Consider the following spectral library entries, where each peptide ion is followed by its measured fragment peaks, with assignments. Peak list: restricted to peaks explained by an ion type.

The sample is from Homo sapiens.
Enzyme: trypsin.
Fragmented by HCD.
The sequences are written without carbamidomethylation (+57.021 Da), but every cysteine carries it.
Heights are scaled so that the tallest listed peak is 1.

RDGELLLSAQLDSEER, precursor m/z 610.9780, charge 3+
[131.082,0.08] "int. SA-CO"
[159.076,0.08] "int. SA"
[175.119,0.10] "y1"
[200.103,0.08] "int. AQ"
[287.135,0.09] "y2-NH3"
[304.161,0.17] "y2"
[342.687,0.08] "b6^2"
[399.229,0.05] "b7^2"
[429.700,0.14] "y7-H2O^2"
[433.203,0.05] "y3"
[433.740,0.14] "b8-H2O^2"
[442.743,0.06] "b8^2"
[458.199,0.13] "b4"
[469.257,0.05] "b9-H2O^2"
[520.236,0.40] "y4"
[571.283,0.52] "b5"
[635.263,0.71] "y5"
[656.371,0.16] "a6"
[684.367,1.00] "b6"
[748.346,0.63] "y6"
[769.455,0.15] "a7"
[797.449,0.40] "b7"
[858.393,0.05] "y7-H2O"
[859.379,0.17] "y7-NH3"
[866.472,0.20] "b8-H2O"
[876.404,0.42] "y7"
[884.483,0.20] "b8"
[927.530,0.06] "a9"
[947.442,0.19] "y8"
[955.518,0.13] "b9"
[1017.453,0.07] "y9-NH3"
[1034.474,0.32] "y9"
[1083.582,0.18] "b10"
[1147.562,0.06] "y10"
Posterior probability: 0.99

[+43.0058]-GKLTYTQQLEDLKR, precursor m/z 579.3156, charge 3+
[136.076,0.31] "imm. Y"
[175.119,0.48] "y1"
[212.103,0.15] "b2-NH3"
[215.139,0.11] "int. LT"
[229.130,0.19] "b2"
[230.114,0.15] "int. TQ"
[237.123,0.28] "int. TY-CO"
[265.118,0.17] "int. TY"
[303.214,0.13] "y2"
[324.204,0.20] "b3-H2O"
[342.214,0.22] "b3"
[345.184,0.07] "b6-H2O^2"
[358.172,0.07] "int. TQQ"
[415.267,0.08] "a4"
[416.298,0.49] "y3"
[425.251,0.11] "b4-H2O"
[442.746,0.09] "y7-NH3^2"
[443.262,0.27] "b4"
[531.325,0.45] "y4"
[565.811,0.11] "y9^2"
[588.314,0.08] "b5-H2O"
[606.324,0.17] "b5"
[642.356,0.10] "y5-H2O"
[660.368,1.00] "y5"
[689.361,0.12] "b6-H2O"
[773.451,0.80] "y6"
[883.500,0.12] "y7-H2O"
[884.483,0.26] "y7-NH3"
[901.510,0.53] "y7"
[1012.543,0.15] "y8-NH3"
[1029.570,0.12] "y8"
[1130.615,0.16] "y9"
Posterior probability: 0.99